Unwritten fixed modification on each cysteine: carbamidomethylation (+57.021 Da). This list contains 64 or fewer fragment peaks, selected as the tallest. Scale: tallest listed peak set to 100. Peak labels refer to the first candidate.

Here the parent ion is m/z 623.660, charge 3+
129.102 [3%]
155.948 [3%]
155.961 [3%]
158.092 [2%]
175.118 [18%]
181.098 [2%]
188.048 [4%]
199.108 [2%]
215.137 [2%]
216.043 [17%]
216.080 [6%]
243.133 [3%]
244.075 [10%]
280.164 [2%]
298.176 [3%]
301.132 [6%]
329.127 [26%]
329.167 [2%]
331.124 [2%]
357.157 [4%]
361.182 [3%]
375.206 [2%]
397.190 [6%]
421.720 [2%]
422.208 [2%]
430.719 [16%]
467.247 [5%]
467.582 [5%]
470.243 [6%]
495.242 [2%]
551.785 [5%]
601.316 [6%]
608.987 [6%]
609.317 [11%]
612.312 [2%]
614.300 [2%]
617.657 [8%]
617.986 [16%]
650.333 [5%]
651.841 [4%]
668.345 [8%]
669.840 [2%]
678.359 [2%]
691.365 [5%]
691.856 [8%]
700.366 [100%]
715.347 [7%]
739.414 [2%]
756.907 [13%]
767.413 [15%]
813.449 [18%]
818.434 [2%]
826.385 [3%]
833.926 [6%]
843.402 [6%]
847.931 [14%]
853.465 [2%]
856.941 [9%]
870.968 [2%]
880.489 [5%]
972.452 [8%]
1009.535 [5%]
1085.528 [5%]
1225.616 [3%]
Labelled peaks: -
Proposed sequence: no confident match

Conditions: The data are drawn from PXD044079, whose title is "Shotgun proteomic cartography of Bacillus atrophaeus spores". Sample source (organism): Bacillus atrophaeus ATCC 9372. Recorded for this sample: strain: ATCC 9372; material: spores; extract: SDS-PAGE single band, trypsin digest. The proteins underwent trypsin digestion. Measured on Q Exactive HF.